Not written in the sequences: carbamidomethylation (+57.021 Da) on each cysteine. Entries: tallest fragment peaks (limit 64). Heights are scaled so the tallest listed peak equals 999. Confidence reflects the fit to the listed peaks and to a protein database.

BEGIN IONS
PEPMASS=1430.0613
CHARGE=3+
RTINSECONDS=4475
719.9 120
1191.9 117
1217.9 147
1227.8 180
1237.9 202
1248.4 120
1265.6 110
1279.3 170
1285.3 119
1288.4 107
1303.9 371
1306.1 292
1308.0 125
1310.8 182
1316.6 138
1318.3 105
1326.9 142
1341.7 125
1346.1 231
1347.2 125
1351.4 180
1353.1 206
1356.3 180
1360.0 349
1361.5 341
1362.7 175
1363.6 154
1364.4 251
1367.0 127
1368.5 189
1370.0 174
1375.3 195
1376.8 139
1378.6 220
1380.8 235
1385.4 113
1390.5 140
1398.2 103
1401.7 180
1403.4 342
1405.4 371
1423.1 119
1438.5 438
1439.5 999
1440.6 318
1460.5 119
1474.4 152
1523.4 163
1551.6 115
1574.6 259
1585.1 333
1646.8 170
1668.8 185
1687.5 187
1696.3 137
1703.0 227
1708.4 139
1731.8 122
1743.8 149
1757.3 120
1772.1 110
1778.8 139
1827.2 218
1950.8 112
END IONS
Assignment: LQAIHLEGEKEIVIYQDDLEGDVQIPGPPTNVQASEVSR picked at isotope +1 (40%); alternatively LQAIHLEGEKEIVIYQ(+0.98)DDLEGDVQIPGPPTNVQASEVSR (5%); alternatively LQ(+0.98)AIHLEGEKEIVIYQDDLEGDVQIPGPPTNVQASEVSR (5%); alternatively something else (50%)
Observed mass: 4287.162 Da (M+1 peak)
Identified fragments (top candidate): 1438.5 [y(14)] | 1405.4 [y(26)-H2O++] | 1360.0 [b(24)-H2O++] | 1361.5 [b(12)] | 1585.1 [y(29)++] | 1237.9 [b(34)+++] | 1778.8 [y(17)] | 1341.7 [y(13)] | 719.9 [y(14)++] | 1551.6 [y(15)] | 1950.8 [y(19)]

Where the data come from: The digestion used trypsin. Fragmentation = CID. MS2 resolution: low (0.5 m/z tolerance).